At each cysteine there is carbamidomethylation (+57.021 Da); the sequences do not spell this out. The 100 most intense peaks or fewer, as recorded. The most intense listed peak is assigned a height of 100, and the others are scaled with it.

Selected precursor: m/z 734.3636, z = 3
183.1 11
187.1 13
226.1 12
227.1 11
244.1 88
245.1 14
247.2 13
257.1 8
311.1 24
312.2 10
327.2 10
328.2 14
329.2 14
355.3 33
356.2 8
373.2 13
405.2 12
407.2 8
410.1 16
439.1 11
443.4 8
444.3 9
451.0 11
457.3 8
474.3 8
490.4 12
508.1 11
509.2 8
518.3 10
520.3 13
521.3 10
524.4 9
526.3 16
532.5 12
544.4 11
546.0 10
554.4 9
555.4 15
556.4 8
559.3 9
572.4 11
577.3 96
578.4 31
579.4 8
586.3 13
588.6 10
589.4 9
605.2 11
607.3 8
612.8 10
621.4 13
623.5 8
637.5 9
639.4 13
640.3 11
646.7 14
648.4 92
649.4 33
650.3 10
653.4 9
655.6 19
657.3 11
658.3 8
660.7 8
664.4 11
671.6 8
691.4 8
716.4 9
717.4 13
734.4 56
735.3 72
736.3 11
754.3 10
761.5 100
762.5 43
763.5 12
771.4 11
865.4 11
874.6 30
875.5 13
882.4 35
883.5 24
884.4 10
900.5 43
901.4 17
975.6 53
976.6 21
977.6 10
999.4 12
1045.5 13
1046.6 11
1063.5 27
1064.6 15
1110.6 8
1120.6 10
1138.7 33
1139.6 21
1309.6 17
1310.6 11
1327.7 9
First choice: EAQQSLNEYYTILAGFEPK
Assignment confidence: 0.99
Could also be: none
Modified residues: none
Calculated monoisotopic mass: 2200.0688 Da
Mass error: +0.1 ppm
Bond coverage: 13 of 18
Stretches of unproven order: E1-Q4, S5-L6, P18-K19
Annotated peaks: 761.5 y7+; 577.3 y5+; 648.4 y6+; 244.1 y2+; 975.6 y9+; 900.5 b8+; 762.5 y7+ isotope; 882.4 b8-H2O+; 355.3 y3-H2O+; 649.4 y6+ isotope; 1138.7 y10+; 578.4 y5+ isotope; 874.6 y8+; 1063.5 b9+; 883.5 b8-H2O+ isotope; 976.6 y9+ isotope; 1139.6 y10+ isotope; 901.4 b8+ isotope; 1309.6 b11-H2O+; 526.3 b5-H2O+; 1064.6 b9+ isotope; 875.5 y8+ isotope; 1045.5 b9-H2O+; 520.3 y4+; 373.2 y3+; 532.5 b9++; 1310.6 b11-H2O+ isotope; 771.4 b7+; 1046.6 b9-H2O+ isotope; 657.3 b6+; 183.1 b2-H2O+; 664.4 b11++; 754.3 b7-NH3+; 1327.7 b11+; 457.3 b4+

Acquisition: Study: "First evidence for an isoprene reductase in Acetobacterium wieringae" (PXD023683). Proteins were cut into peptides with trypsin. Instrument: Orbitrap Fusion Lumos (fragmentation by HCD). Low-resolution MS/MS; allow 0.5 m/z on fragment masses.